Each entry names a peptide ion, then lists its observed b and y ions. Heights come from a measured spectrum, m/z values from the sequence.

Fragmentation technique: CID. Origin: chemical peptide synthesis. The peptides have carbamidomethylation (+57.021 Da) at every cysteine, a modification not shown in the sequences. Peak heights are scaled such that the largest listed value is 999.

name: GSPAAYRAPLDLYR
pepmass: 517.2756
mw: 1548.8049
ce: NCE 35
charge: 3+
x: [145.061, 175.119, 226.137, 242.114, 313.151, 338.182, 340.192, 352.180, 384.188, 387.698, 388.719, 424.237, 436.225, 451.266, 492.767, 502.288, 547.251, 550.280, 566.293, 583.819, 606.822, 619.338, 654.857, 679.377, 688.354, 703.352, 703.383, 774.389, 776.430, 847.467, 871.442]
i: [1, 18, 12, 29, 96, 26, 10, 29, 199, 67, 125, 33, 31, 16, 68, 126, 32, 29, 62, 730, 14, 576, 176, 24, 44, 999, 999, 41, 58, 19, 1]
assignment: ["b2", "y1", "y3++", "b3", "b4", "y2", "y5++", "b7++", "b5", "b8++", "y6++", "y7++", "b9++", "y3", "b10++", "y8++", "b6", "b11++", "y4", "y9++", "b12++", "y10++", "y11++", "y5", "b13++", "b7", "y12++", "b8", "y6", "y7", "b9"]

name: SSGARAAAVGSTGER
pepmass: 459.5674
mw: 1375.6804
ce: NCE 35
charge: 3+
x: [152.584, 175.071, 175.119, 181.095, 230.119, 231.619, 232.093, 265.638, 275.135, 301.156, 303.130, 303.646, 304.162, 336.675, 353.180, 361.183, 386.209, 388.698, 414.720, 424.217, 459.231, 462.231, 508.760, 530.268, 537.270, 537.786, 549.263, 601.792, 601.815, 606.284, 645.331, 672.342, 705.353, 771.411, 776.390, 828.432, 847.427, 915.464, 918.464, 1074.565]
i: [1, 76, 76, 4, 4, 15, 2, 3, 49, 33, 7, 78, 78, 179, 169, 394, 999, 69, 410, 50, 3, 8, 245, 36, 52, 52, 263, 322, 322, 859, 21, 383, 66, 156, 27, 27, 2, 3, 2, 1]
assignment: ["y2++", "b2", "y1", "y3++", "b5++", "y4++", "b3", "b6++", "y5++", "b7++", "b4", "y6++", "y2", "b8++", "y7++", "y3", "b9++", "y8++", "b10++", "y9++", "b5", "y4", "b12++", "b6", "b13++", "y11++", "y5", "b14++", "y13++", "y6", "y14++", "b8", "y7", "b9", "y8", "b10", "y9", "b11", "y10", "y11"]

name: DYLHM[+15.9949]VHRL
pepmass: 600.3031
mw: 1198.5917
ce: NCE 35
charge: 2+
x: [265.124, 279.098, 288.203, 336.187, 388.176, 392.182, 404.716, 425.262, 456.705, 461.258, 524.330, 529.241, 534.756, 542.790, 671.366, 676.276, 775.344, 808.425, 912.403, 921.509]
i: [3, 167, 190, 10, 9, 30, 401, 270, 32, 412, 221, 205, 784, 999, 289, 135, 173, 290, 146, 36]
assignment: ["b4++", "b2", "y2", "y5++", "b6++", "b3", "y6++", "y3", "b7++", "y7++", "y4", "b4", "b8++", "y8++", "y5", "b5", "b6", "y6", "b7", "y7"]

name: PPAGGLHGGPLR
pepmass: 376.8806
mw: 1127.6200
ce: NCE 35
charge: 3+
x: [175.119, 193.132, 195.113, 221.642, 250.153, 266.150, 288.203, 315.672, 318.682, 323.171, 380.193, 385.256, 403.735, 421.219, 432.246, 442.277, 467.764, 477.761, 493.277, 499.299, 516.291, 630.336, 636.358, 687.357, 744.379, 749.442, 806.463, 841.432, 863.485, 934.522]
i: [37, 5, 15, 1, 1, 9, 4, 290, 154, 7, 3, 38, 17, 12, 117, 77, 264, 28, 223, 414, 999, 5, 44, 1, 3, 4, 3, 1, 10, 2]
assignment: ["y1", "y3++", "b2", "y4++", "y5++", "b3", "y2", "b7++", "y6++", "b4", "b5", "y3", "y8++", "b10++", "y9++", "y4", "y10++", "b11++", "b6", "y5", "y11++", "b7", "y6", "b8", "b9", "y7", "y8", "b10", "y9", "y10"]

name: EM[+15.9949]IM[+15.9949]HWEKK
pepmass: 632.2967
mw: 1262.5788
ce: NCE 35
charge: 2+
x: [275.208, 277.085, 337.635, 364.198, 390.169, 404.250, 494.258, 495.196, 537.205, 559.244, 567.775, 590.330, 674.264, 727.389, 860.343, 874.424, 987.508, 989.386, 1117.480, 1134.543]
i: [644, 47, 15, 53, 22, 161, 90, 100, 162, 999, 457, 598, 57, 281, 140, 243, 195, 891, 401, 34]
assignment: ["y2", "b2", "b5++", "y5++", "b3", "y3", "y7++", "b7++", "b4", "b8++", "y8++", "y4", "b5", "y5", "b6", "y6", "y7", "b7", "b8", "y8"]

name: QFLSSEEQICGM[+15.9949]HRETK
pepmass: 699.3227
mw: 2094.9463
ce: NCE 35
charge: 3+
x: [248.160, 267.156, 276.134, 335.685, 377.203, 389.218, 409.203, 437.714, 476.250, 517.729, 533.304, 563.282, 574.271, 638.300, 692.325, 702.822, 767.343, 782.332, 810.859, 817.398, 854.375, 860.383, 874.420, 910.917, 924.904, 949.426, 1034.451, 1062.510, 1147.535, 1222.541, 1275.593, 1279.562]
i: [58, 4, 23, 10, 6, 52, 10, 24, 18, 93, 25, 14, 53, 140, 28, 36, 236, 5, 722, 12, 999, 50, 29, 680, 26, 22, 13, 9, 5, 6, 2, 1]
assignment: ["y2", "y4++", "b2", "y5++", "y3", "b3", "y6++", "y7++", "b4", "y8++", "y4", "b5", "y9++", "y10++", "b6", "y11++", "y12++", "b13++", "y13++", "y6", "y14++", "b14++", "y7", "y15++", "b15++", "b8", "y8", "b9", "y9", "b10", "y10", "b11"]

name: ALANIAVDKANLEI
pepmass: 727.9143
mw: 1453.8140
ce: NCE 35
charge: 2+
x: [256.166, 261.145, 370.208, 374.229, 451.253, 483.293, 484.282, 486.772, 488.271, 541.304, 543.314, 554.330, 559.309, 597.846, 600.335, 635.854, 653.398, 662.367, 687.404, 692.396, 768.425, 802.430, 896.520, 901.499, 967.557, 972.536, 1081.600, 1085.620, 1194.684, 1199.663, 1270.700, 1323.727]
i: [7, 40, 37, 29, 1, 146, 27, 3, 19, 70, 9, 69, 15, 179, 4, 33, 407, 999, 55, 7, 47, 170, 45, 159, 94, 343, 142, 30, 336, 19, 10, 15]
assignment: ["b3", "y2", "b4", "y3", "y8++", "b5", "b10++", "y9++", "y4", "b11++", "y10++", "b6", "y5", "b12++", "y11++", "y12++", "b7", "b13++", "y6", "y13++", "b8", "y7", "b9", "y8", "b10", "y9", "b11", "y10", "b12", "y11", "y12", "b13"]